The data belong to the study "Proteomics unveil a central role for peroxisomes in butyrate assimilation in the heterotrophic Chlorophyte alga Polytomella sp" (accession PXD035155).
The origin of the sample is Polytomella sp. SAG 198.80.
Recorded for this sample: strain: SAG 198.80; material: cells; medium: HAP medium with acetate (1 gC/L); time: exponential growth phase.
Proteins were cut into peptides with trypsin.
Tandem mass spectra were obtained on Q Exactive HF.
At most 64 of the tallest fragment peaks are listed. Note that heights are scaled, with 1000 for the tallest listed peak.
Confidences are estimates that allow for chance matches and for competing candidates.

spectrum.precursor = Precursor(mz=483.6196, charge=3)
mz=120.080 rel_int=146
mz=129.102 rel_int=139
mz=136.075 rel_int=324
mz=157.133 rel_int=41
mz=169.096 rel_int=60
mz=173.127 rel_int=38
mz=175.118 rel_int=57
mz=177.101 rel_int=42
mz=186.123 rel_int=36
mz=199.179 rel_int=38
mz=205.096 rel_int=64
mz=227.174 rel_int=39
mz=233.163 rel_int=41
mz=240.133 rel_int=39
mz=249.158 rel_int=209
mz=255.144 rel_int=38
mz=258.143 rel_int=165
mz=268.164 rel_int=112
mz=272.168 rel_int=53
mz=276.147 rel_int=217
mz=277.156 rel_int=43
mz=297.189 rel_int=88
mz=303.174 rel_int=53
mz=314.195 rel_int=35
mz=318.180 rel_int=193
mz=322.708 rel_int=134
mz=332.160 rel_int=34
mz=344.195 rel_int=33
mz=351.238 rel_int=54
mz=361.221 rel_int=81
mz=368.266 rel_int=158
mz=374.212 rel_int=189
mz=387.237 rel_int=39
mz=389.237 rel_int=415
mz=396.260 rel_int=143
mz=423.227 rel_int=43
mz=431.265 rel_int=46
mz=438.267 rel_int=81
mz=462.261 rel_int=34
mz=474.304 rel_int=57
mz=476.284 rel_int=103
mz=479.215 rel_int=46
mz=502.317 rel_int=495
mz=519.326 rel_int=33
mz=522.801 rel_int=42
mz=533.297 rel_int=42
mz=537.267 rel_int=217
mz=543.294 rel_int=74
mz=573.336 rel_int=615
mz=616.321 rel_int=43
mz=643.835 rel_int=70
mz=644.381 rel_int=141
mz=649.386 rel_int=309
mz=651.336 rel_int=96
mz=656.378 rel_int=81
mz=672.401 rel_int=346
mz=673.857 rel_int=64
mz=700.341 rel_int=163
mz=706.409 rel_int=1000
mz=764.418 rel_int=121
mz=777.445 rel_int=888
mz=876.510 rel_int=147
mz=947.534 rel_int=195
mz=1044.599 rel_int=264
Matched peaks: 120.080 -> imm F | 129.102 -> y1-H2O | 136.075 -> imm Y | 169.096 -> int. PA | 177.101 -> int. GF-CO | 199.179 -> int. LL-CO | 205.096 -> int. GF | 227.174 -> int. LL | 249.158 -> a2 | 258.143 -> y2-H2O | 268.164 -> int. PAV | 277.156 -> b2 | 297.189 -> int. KPA | 318.180 -> int. GFL | 387.237 -> b3-H2O | 389.237 -> y3 | 396.260 -> int. KPAV | 431.265 -> int. GFLL | 502.317 -> y4 | 522.801 -> y10^2+ | 573.336 -> b5 | 649.386 -> y5 | 672.401 -> b6 | 706.409 -> y6 | 777.445 -> y7 | 876.510 -> y8 | 947.534 -> b9 | 1044.599 -> y10
Ranking:
- YLKPAVAGFLLEK	0.99
Monoisotopic mass: 1447.8439 Da; Bonds covered: 8 of 12; Protein match: Phosphoglycerate kinase (A6XGS2); Protein positions: 202-214; Neutral mass: 1447.837 Da; Order not fixed by the main ion series: Y1-L2, P4-A5, L11-K13